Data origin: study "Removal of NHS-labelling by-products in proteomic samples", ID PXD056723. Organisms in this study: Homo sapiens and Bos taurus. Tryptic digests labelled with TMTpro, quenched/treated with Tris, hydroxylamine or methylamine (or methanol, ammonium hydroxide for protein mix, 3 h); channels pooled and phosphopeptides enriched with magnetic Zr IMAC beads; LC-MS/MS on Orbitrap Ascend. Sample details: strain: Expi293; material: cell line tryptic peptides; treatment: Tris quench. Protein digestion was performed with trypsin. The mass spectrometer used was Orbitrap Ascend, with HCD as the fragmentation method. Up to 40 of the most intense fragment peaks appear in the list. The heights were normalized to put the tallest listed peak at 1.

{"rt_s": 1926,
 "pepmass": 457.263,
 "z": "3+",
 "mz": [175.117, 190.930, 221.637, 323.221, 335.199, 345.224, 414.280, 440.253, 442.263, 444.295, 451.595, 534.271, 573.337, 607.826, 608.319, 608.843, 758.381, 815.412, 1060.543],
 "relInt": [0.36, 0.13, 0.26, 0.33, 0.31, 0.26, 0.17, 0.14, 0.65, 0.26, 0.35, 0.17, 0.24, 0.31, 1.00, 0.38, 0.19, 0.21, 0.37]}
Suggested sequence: [TMTpro]-HLNQEVAVR
Probability: 99%
Elemental formula: C53[13C]7H101N17[15N]2O17
Calculated mass: 1368.7798 Da
Matched intensity: 47%
Order taken from the database: L2-N3, A7-V8
Annotated peaks:
y1 175.117
y3 345.224
y4 444.295
y5 573.337
b1 442.263
b1++ 221.637
b3++ 335.199
a1 414.280
parent-NH3+++ 451.595